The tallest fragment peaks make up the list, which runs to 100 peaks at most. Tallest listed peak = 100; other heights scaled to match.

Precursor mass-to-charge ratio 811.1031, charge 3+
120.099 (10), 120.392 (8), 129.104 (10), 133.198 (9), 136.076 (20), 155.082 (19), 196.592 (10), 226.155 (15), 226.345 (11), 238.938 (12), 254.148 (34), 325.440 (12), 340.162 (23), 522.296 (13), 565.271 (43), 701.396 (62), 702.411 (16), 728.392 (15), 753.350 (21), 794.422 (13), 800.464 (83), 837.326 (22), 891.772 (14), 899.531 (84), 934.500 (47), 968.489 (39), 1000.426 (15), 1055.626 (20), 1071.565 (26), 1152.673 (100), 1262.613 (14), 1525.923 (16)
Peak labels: 701.40 y6, 800.46 y7 +V, 899.53 y8 +V, 1055.63 y10 +GV, 1152.67 y11 +P, 753.35 b8, 1262.61 b13-NH3, 1071.57 b22-H2O 2+, 155.08 int(PG), 254.15 int(PGV), 565.27 int(PTASHA)
Top hit: STPTASHAPLTQSPGVVVSTIQPR
Probability correct: 0.90
Elemental formula: C105H175N31O35; Theoretical neutral mass: 2430.2867 Da; Precursor error: +0.3 ppm; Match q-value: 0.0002; Observed mass: 2430.287 Da

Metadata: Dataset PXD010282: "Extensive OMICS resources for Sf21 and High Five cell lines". Organisms in this study: Spodoptera frugiperda and Trichoplusia ni. Cleaved with trypsin. Peaks come from MaxQuant's processed lists, in which most multiply charged fragments are given as 1+.